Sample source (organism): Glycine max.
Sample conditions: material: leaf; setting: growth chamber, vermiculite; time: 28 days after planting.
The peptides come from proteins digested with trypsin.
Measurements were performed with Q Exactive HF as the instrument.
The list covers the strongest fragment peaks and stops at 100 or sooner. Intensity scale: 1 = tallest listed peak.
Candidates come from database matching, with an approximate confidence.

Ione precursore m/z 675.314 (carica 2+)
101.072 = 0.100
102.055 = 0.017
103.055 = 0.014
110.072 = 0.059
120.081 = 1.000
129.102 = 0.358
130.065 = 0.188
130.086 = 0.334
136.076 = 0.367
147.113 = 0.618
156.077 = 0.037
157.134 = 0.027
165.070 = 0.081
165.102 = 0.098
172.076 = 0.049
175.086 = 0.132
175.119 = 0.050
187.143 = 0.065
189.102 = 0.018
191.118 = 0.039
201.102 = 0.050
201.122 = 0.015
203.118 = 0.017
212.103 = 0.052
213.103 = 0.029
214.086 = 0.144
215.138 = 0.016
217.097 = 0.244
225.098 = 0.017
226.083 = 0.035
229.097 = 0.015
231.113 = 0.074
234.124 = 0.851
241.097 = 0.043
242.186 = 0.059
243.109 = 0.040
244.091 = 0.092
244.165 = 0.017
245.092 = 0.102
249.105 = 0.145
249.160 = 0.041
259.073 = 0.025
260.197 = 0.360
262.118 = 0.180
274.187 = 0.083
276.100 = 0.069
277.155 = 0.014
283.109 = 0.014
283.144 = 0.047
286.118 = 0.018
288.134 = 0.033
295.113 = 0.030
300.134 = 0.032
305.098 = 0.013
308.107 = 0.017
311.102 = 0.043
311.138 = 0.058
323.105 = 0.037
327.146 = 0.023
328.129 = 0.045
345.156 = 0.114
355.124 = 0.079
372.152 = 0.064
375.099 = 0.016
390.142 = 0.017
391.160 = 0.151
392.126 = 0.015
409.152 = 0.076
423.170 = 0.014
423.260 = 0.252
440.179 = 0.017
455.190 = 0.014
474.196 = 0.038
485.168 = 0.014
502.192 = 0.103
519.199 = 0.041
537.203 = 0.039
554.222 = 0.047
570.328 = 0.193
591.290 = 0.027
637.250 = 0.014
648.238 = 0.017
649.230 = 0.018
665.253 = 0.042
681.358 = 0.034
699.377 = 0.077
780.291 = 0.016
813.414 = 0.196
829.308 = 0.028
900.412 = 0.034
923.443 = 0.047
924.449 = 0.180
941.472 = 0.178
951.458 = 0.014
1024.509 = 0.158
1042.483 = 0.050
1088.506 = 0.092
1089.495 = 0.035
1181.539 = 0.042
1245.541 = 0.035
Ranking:
- NFM[Oxidation]QNEFYLK | confident, 99%
Molecular formula: C62H88N14O18S | Share of listed intensity explained: 70% | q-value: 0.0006
Matched peaks:
mz,ion
101.072,imm(Q)
102.055,imm(E)
120.081,imm(F)
129.102,y1-H2O+
130.086,y1-NH3+
136.076,imm(Y)
147.113,y1+
226.083,int NE-H2O
234.124,a2+
242.186,y2-H2O+
243.109,int QN
244.091,int NE
245.092,b2-NH3+
249.160,int YL-CO
260.197,y2+
262.118,b2+
276.100,int M[Oxidation]Q
277.155,int YL
283.144,int FY-CO
295.113,int FM[Oxidation]
311.138,int FY
345.156,b3-CH4SO+
372.152,int QNE
390.142,int M[Oxidation]QN
391.160,int NEF
392.126,b3-NH3+
409.152,b3+
423.170,int FM[Oxidation]Q
423.260,y3+
440.179,int EFY
519.199,b4-H2O+
554.222,int NEFY
570.328,y4+
681.358,y5-H2O+
699.377,y5+
780.291,b6+
813.414,y6+
924.449,y7-NH3+
941.472,y7+
1024.509,y8-CH4SO+
1088.506,y8+